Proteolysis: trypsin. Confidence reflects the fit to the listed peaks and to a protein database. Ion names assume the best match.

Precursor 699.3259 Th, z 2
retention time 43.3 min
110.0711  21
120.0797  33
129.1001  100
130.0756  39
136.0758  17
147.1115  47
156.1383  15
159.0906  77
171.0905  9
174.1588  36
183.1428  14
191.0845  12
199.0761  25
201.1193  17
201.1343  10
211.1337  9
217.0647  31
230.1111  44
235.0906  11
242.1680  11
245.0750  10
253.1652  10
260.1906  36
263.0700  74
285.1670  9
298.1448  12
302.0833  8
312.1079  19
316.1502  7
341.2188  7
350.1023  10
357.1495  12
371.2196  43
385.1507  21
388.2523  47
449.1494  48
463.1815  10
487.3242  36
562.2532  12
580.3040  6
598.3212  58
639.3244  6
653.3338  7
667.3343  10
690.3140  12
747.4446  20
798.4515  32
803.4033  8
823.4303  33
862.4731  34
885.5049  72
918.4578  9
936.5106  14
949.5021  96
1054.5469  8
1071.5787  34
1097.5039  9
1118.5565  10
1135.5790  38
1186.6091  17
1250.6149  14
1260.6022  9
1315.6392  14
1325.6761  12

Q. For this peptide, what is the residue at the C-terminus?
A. Residue: lysine (K).

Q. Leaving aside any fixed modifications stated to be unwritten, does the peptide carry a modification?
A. Yes; oxidation on M1 and oxidation on M6.

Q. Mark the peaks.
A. 949.5021 -> y8, 159.0906 -> W immonium, 263.0700 -> b2, 885.5049 -> y8-CH4SO, 449.1494 -> b3, 388.2523 -> y3, 147.1115 -> y1, 1135.5790 -> y9, 487.3242 -> y4, 862.4731 -> y7, 1071.5787 -> y9-CH4SO, 385.1507 -> b3-CH4SO, 747.4446 -> y6, 1186.6091 -> y10-CH4SO, 1250.6149 -> y10, 690.3140 -> p-H2O(2+), 1118.5565 -> y9-NH3, 350.1023 -> int SDM(+15.99), 341.2188 -> int LVQ

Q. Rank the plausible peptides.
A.
  M(+15.99)DWSDM(+15.99)LVQLK 99%

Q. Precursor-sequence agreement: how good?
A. Theory gives m/z 699.3256; the error is then +0.4 ppm.